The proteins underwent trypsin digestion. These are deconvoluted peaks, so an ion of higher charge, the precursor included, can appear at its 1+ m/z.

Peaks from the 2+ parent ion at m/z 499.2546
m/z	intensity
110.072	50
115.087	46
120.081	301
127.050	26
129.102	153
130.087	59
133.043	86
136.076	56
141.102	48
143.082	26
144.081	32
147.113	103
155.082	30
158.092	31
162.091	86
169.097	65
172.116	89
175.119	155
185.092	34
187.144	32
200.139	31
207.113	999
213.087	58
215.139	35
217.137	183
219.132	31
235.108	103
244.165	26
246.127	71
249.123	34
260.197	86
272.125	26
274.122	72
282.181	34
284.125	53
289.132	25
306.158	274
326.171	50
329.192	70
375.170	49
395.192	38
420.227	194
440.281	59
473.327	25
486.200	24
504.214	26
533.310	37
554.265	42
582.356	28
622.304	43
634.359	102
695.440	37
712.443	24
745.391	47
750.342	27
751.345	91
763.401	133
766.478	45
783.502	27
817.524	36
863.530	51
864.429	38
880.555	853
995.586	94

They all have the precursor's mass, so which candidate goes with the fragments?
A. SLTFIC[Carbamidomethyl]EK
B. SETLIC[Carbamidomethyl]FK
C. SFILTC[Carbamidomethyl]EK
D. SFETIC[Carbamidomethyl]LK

D

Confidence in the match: almost certain
Fragment assignments:
a2	207.113
imm. F	120.081
y3	420.227
y1-18	129.102
y6	763.401
b2	235.108
y1	147.113
y5	634.359
y2	260.197
imm. C(cam)	133.043
y1-17	130.087
internal-TIC[Carbamidomethyl]	375.170
y6-18	745.391
y4	533.310
internal-ETIC[Carbamidomethyl]	504.214